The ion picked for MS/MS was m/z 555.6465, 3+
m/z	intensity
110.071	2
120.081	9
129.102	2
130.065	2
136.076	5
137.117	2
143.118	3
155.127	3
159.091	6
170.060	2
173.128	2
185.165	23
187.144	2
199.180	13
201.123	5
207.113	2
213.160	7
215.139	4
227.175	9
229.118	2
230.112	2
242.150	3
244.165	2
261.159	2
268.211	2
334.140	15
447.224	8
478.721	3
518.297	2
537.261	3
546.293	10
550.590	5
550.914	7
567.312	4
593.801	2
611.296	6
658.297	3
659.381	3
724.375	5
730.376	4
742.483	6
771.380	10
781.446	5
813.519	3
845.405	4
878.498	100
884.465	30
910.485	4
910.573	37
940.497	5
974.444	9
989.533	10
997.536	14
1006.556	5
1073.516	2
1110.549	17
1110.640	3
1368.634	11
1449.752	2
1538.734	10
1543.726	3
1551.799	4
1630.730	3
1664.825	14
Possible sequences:
1. IVGEFLQPGGYHVLK[+8.0142] (0.99)
Modified residues: a heavy SILAC label on K15; Monoisotopic mass: 1663.9177 Da; Error: -0.0 ppm; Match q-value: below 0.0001; Protein: Squalene monooxygenase (SQLE, Q14534); Residues: 162-176; Organism: Homo sapiens; Precursor neutral mass: 1663.918 Da; Residues the ladder does not order: I1-V2, G3-F5, G9-V13
Fragment assignments:
110.071	2	immonium H
120.081	9	immonium F
129.102	2	?
130.065	2	?
136.076	5	immonium Y
137.117	2	y(1)-H2O
143.118	3	?
155.127	3	y(1)
159.091	6	?
170.060	2	?
173.128	2	?
185.165	23	a(2)
187.144	2	?
199.180	13	?
201.123	5	?
207.113	2	?
213.160	7	b(2)
215.139	4	?
227.175	9	?
229.118	2	?
230.112	2	?
242.150	3	?
244.165	2	?
261.159	2	?
268.211	2	y(2)
334.140	15	int. GEF
447.224	8	int. GEFL
478.721	3	?
518.297	2	a(5)
537.261	3	?
546.293	10	b(5)
550.590	5	?
550.914	7	?
567.312	4	?
593.801	2	?
611.296	6	int. PGGYHV
658.297	3	?
659.381	3	b(6)
724.375	5	?
730.376	4	?
742.483	6	?
771.380	10	?
781.446	5	y(7)
813.519	3	?
845.405	4	?
878.498	100	y(8)
884.465	30	?
910.485	4	?
910.573	37	?
940.497	5	?
974.444	9	?
989.533	10	y(9)-NH3
997.536	14	?
1006.556	5	y(9)
1073.516	2	?
1110.549	17	?
1110.640	3	?
1368.634	11	?
1449.752	2	?
1538.734	10	?
1543.726	3	?
1551.799	4	?
1630.730	3	?
1664.825	14	?

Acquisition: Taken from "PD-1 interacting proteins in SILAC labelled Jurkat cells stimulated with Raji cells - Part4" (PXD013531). Material from Homo sapiens was analysed. Experimental condition: strain: Jurkat T cells with heavy-labelled Raji B cells; material: PD-1-OST affinity-purified complexes from cell lysate; extract: Strep-Tactin affinity purification. Proteins were digested with trypsin. Instrument used: Orbitrap Fusion Lumos. The peak lists were processed by MaxQuant, which moves fragments of known charge to their 1+ m/z.